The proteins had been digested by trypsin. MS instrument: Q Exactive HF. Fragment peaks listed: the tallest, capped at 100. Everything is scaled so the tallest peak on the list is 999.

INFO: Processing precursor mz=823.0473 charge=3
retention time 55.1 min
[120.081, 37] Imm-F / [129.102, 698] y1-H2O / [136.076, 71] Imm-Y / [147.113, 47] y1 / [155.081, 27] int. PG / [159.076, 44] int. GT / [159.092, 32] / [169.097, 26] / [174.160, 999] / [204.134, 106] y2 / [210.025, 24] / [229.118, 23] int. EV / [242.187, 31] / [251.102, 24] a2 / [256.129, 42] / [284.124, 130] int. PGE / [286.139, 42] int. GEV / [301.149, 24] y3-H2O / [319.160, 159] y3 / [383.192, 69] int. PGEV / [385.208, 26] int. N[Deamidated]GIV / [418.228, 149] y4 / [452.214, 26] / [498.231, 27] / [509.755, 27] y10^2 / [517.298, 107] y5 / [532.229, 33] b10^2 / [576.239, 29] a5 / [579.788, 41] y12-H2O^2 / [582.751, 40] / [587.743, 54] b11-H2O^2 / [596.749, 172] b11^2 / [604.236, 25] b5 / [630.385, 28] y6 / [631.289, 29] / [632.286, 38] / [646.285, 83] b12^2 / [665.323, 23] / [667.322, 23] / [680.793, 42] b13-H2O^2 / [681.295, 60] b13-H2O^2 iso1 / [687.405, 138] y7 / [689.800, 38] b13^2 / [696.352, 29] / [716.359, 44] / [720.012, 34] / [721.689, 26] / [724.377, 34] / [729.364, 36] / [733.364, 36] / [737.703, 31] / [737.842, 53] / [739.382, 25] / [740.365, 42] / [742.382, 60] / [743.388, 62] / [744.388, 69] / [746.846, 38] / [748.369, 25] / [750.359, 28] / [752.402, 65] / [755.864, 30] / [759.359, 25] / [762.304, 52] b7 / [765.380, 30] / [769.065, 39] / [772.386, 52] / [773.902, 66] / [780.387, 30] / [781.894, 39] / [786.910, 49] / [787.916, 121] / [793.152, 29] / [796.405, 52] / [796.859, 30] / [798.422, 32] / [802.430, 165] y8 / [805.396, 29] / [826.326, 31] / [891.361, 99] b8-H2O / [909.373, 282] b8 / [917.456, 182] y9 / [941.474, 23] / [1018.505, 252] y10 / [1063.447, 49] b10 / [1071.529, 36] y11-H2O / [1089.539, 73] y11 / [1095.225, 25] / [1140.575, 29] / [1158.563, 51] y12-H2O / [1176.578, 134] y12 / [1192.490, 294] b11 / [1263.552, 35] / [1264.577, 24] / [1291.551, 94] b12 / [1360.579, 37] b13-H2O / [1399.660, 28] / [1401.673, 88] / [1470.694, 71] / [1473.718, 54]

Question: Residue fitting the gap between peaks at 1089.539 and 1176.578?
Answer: It works out to 87.039, which fits serine (S) (residue mass 87.032).

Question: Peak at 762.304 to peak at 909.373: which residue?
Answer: The residue mass of phenylalanine (F) is 147.068, which matches the gap of 147.069.

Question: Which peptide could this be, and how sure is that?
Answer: YDSTHGTFPGEVSATDN[Deamidated]GIVVDGK, 99%

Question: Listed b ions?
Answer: b5, b7, b8, b10, b11, b12 and b13.

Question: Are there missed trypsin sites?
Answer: No, none.

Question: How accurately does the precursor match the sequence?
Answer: Computed m/z 823.0468, giving +0.6 ppm error.

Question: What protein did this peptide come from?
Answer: Glyceraldehyde-3-phosphate dehydrogenase (gap, A0A0E3CRJ7, Lacticaseibacillus rhamnosus), residues 51 to 74 (other genes whose proteins hold it: 1).